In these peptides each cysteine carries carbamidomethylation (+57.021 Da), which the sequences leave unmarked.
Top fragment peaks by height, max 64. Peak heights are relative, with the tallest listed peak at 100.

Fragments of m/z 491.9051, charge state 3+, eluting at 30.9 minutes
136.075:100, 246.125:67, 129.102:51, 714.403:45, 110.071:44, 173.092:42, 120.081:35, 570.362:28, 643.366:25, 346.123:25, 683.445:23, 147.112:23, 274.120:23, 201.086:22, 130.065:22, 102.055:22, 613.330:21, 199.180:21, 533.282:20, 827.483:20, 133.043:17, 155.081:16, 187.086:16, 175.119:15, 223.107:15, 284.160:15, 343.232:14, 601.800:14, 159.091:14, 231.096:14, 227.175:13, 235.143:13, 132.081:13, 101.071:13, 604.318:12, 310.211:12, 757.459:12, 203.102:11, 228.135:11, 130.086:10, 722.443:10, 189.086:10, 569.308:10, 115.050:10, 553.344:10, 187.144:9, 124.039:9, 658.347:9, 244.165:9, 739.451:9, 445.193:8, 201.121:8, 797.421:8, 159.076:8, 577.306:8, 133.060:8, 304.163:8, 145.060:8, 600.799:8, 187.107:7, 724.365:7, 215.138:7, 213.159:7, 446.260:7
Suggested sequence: CICLVSHAPNFR - 0.90
Modifications: only the fixed ones | Chemical formula: C63H100N20O17S2 | Intensity explained: 21% | Cleavages seen: 4 of 11 | Observed mass: 1472.693 Da | Stretches of unproven order: C1-I2, C3-H7, P9-F11
Assignments: [(175.119, "y1"), (533.282, "y4"), (604.318, "y5"), (600.799, "y10 2+"), (274.120, "b2"), (133.043, "a1"), (246.125, "a2"), (110.071, "imm. H"), (120.081, "imm. F")]

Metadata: Sample source (organism): Arabidopsis thaliana. Experimental condition: material: anthers; time: flower stage 12-15; genotype: QQS overexpression (35S:QQS-Flag); extract: anti-FLAG immunoprecipitation. The protein sample was treated with trypsin for digestion. Tandem mass spectra were obtained on LTQ by means of HCD fragmentation.